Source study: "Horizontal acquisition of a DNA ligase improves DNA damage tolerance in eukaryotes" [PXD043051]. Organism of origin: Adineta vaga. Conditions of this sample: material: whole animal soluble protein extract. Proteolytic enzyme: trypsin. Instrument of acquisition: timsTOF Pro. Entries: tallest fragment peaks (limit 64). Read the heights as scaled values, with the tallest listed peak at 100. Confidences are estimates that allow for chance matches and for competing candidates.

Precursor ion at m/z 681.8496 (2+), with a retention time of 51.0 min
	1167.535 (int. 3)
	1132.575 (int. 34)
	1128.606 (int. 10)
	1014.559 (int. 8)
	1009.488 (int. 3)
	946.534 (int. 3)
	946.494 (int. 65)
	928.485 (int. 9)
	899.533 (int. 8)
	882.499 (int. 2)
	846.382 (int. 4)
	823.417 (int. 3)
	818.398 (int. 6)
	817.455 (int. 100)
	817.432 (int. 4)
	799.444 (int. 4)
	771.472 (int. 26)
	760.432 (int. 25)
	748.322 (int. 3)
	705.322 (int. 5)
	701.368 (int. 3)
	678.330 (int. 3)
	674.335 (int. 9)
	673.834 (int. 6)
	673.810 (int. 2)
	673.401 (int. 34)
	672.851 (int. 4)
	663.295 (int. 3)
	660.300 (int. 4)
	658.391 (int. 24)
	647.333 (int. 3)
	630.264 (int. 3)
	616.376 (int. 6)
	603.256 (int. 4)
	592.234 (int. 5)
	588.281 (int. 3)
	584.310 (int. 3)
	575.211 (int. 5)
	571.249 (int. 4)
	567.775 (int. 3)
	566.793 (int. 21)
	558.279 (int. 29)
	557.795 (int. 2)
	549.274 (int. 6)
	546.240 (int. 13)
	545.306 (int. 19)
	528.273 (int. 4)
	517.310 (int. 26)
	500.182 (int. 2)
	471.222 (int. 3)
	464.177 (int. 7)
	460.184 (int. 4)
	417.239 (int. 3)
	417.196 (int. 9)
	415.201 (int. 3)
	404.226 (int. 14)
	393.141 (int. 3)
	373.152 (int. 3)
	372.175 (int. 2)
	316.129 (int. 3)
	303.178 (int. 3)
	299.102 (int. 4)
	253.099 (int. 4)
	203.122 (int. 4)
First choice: AYNDQLLQLER
Probability: 90%
PTMs: none
Precursor mass error: -6.8 ppm
Matched intensity: 22%
Bond coverage: 7 of 10
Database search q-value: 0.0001
Precursor neutral mass: 1361.685 Da
Residues the ladder does not order: A1-Y2, L9-R11
What each peak is:
- 771.472: y(6)
- 658.391: y(5)
- 545.306: y(4)
- 1128.606: y(9)
- 1014.559: y(8)
- 899.533: y(7)
- 464.177: b(4)
- 818.398: b(7)
- 705.322: b(6)
- 575.211: b(5)-NH3
- 592.234: b(5)
- 672.851: prec-H2O++
- 528.273: y(4)-NH3
- 417.239: y(3)
- 471.222: int. NDQL
- 393.141: int. YND
- 882.499: y(7)-NH3